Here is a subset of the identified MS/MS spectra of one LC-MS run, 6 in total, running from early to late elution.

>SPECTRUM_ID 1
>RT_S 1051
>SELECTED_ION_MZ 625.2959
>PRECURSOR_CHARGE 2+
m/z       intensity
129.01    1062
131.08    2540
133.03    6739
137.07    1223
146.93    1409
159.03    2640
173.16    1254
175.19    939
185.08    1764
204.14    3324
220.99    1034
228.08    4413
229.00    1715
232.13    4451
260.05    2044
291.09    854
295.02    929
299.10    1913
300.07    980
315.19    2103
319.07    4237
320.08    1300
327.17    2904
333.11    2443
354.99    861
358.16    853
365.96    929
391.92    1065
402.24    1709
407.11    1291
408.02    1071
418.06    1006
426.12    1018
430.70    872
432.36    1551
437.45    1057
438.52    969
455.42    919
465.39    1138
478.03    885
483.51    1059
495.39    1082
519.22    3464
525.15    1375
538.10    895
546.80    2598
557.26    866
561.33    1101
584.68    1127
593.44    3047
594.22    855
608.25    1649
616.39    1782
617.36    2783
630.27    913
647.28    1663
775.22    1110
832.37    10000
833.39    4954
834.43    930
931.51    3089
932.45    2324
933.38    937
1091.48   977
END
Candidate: SAC[+57.0215]VGQQSVEGK (almost certain)
Mods: carbamidomethylation on C3; Error: +0.3 ppm; Intensity explained: 41%; Bond coverage: 9 of 11
Fragment assignments: {"129.01": "y1-H2O+", "131.08": "a2+", "146.93": "y1+", "159.03": "b2+", "204.14": "y2+", "291.09": "a3+", "319.07": "b3+", "333.11": "y3+", "418.06": "b4+", "519.22": "y5+", "616.39": "p-H2O++", "630.27": "y6-NH3+", "647.28": "y6+", "775.22": "y7+", "832.37": "y8+", "833.39": "y8+ isotope", "931.51": "y9+", "932.45": "y9+ isotope", "1091.48": "y10+"}

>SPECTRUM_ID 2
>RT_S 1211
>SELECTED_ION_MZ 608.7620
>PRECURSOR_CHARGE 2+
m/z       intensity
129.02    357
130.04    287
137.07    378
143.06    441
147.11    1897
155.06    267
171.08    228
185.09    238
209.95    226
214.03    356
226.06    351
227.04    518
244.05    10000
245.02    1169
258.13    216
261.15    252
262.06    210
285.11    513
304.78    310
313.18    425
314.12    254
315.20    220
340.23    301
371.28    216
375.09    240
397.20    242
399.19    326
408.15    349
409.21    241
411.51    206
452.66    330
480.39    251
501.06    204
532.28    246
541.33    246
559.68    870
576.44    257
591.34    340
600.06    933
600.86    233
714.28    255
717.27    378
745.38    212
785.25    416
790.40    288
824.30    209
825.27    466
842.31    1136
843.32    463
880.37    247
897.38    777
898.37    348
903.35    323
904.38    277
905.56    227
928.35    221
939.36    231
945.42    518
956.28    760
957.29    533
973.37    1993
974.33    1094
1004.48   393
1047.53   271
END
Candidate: FHNSNNAGMPQ (almost certain)
Mods: none; Error: +0.3 ppm; Intensity explained: 57%; Bond coverage: 6 of 10
Fragment assignments: {"129.02": "y1-H2O+", "147.11": "y1+", "226.06": "y2-H2O+", "227.04": "y2-NH3+", "244.05": "y2+", "285.11": "b2+", "375.09": "y3+", "399.19": "b3+", "785.25": "b7+", "824.30": "b8-H2O+", "825.27": "b8-NH3+", "842.31": "b8+", "843.32": "b8+ isotope", "956.28": "b9-NH3+", "957.29": "b9-NH3+ isotope", "973.37": "b9+", "974.33": "b9+ isotope"}

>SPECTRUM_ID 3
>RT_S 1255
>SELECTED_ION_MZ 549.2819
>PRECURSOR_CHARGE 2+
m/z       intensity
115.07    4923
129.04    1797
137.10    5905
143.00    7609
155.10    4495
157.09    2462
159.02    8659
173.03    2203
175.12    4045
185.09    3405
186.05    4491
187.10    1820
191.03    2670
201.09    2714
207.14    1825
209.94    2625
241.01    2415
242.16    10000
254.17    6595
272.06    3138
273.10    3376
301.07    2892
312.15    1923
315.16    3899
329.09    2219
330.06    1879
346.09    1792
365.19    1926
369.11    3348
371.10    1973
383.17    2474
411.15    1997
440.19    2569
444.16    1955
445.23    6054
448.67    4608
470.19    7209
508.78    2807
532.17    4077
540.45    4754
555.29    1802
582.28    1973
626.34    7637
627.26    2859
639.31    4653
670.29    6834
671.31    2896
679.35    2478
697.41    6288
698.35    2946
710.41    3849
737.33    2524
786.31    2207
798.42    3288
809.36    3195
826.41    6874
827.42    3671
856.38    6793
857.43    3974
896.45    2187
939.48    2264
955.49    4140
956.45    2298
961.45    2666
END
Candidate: AAEEAGVTDVK[+8.0142] (almost certain)
Mods: a heavy SILAC label on K11; Error: +0.1 ppm; Intensity explained: 39%; Bond coverage: 8 of 10
Fragment assignments: {"115.07": "a2+", "137.10": "y1-H2O+", "143.00": "b2+", "155.10": "y1+", "254.17": "y2+", "272.06": "b3+", "369.11": "y3+", "383.17": "b4-H2O+", "444.16": "a5+", "470.19": "y4+", "540.45": "p-H2O++", "626.34": "y6+", "627.26": "y6+ isotope", "679.35": "y7-H2O+", "697.41": "y7+", "698.35": "y7+ isotope", "826.41": "y8+", "827.42": "y8+ isotope", "955.49": "y9+", "956.45": "y9+ isotope"}

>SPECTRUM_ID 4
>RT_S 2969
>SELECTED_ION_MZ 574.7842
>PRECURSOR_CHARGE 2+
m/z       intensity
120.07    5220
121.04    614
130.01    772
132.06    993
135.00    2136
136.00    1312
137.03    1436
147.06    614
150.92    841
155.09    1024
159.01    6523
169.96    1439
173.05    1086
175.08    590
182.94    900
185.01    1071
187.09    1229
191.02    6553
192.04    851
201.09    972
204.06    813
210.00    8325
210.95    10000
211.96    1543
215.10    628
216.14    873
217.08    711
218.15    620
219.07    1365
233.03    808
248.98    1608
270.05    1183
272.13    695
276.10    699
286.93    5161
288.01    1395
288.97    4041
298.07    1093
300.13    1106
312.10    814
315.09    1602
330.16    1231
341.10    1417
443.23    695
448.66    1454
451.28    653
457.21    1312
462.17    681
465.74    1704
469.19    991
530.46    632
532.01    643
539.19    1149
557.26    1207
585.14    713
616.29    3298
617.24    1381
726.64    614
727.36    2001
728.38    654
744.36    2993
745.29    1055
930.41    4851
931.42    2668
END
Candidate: AFWQFQADK[+8.0142] (almost certain)
Mods: a heavy SILAC label on K9; Error: -0.3 ppm; Intensity explained: 43%; Bond coverage: 8 of 8
Fragment assignments: {"120.07": "immonium F", "137.03": "y1-H2O+", "155.09": "y1+", "159.01": "immonium W", "191.02": "a2+", "201.09": "b2-H2O+", "219.07": "b2+", "270.05": "y2+", "341.10": "y3+", "451.28": "y4-H2O+", "465.74": "y7++", "469.19": "y4+", "539.19": "y8++", "616.29": "y5+", "617.24": "y5+ isotope", "727.36": "y6-NH3+", "728.38": "y6-NH3+ isotope", "744.36": "y6+", "745.29": "y6+ isotope", "930.41": "y7+", "931.42": "y7+ isotope"}

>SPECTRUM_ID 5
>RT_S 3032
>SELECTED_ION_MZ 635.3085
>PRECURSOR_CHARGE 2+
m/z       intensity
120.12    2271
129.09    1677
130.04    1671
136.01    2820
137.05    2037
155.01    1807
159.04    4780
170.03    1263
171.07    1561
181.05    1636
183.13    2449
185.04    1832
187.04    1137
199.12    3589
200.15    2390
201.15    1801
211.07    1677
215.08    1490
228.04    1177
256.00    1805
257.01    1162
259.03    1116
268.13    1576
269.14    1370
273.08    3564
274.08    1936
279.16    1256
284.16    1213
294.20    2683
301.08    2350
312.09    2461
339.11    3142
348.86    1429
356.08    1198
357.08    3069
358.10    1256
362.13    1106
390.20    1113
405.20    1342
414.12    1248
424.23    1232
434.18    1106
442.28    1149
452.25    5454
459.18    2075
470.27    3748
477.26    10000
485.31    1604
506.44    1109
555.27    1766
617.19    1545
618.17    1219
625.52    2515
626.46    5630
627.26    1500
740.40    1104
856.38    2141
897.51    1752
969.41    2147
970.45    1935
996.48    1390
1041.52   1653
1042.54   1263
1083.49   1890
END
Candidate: NWLANWENSK[+8.0142] (highly likely); alternatively WNLANWENSK[+8.0142] (less likely)
The peaks leave doubt about the order of one residue pair.
Mods: a heavy SILAC label on K10; Error: -0.4 ppm; Intensity explained: 23%; Bond coverage: 4 of 9
Fragment assignments (first sequence): {"155.01": "y1+", "159.04": "immonium W", "273.08": "a2+", "284.16": "b2-NH3+", "301.08": "b2+", "339.11": "y3-NH3+", "356.08": "y3+", "414.12": "b3+", "485.31": "b4+ or y4+", "626.46": "p-H2O++", "856.38": "y7+", "969.41": "y8+"}

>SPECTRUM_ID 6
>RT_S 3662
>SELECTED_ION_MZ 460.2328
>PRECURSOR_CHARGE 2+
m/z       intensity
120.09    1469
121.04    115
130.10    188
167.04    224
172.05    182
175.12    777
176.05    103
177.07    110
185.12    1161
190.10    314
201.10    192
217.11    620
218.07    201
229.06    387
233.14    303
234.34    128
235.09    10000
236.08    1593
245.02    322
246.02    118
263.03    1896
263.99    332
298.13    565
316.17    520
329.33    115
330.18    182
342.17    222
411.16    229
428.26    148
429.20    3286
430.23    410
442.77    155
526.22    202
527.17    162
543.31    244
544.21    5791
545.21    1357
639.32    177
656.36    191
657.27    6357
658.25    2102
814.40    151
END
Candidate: DFIDLMR[+10.0083] (almost certain)
Mods: a heavy SILAC label on R7; Error: +0.2 ppm; Intensity explained: 83%; Bond coverage: 5 of 6
Fragment assignments: {"120.09": "immonium F", "167.04": "y1-H2O+", "185.12": "y1+", "235.09": "a2+", "245.02": "b2-H2O+", "263.03": "b2+", "298.13": "y2-H2O+", "316.17": "y2+", "411.16": "y3-H2O+", "429.20": "y3+", "430.23": "y3+ isotope", "526.22": "y4-H2O+", "544.21": "y4+", "545.21": "y4+ isotope", "657.27": "y5+", "658.25": "y5+ isotope"}

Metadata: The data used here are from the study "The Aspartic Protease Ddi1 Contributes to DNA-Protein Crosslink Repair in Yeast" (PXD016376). The sample comes from Saccharomyces cerevisiae. The study asks whether the conserved aspartic protease Ddi1 helps repair DNA-protein crosslinks in budding yeast. Chromatin from yeast lacking WSS1 and DDI1, complemented with either wild-type DDI1 or the protease-dead ddi1-D220A and treated with hydroxyurea, was compared by SILAC proteomics. Experimental condition: material: chromatin fraction. enzyme=trypsin. Fragmentation: HCD; instrument: Orbitrap Fusion. Fragment masses are of low resolution, good to about 0.5 m/z.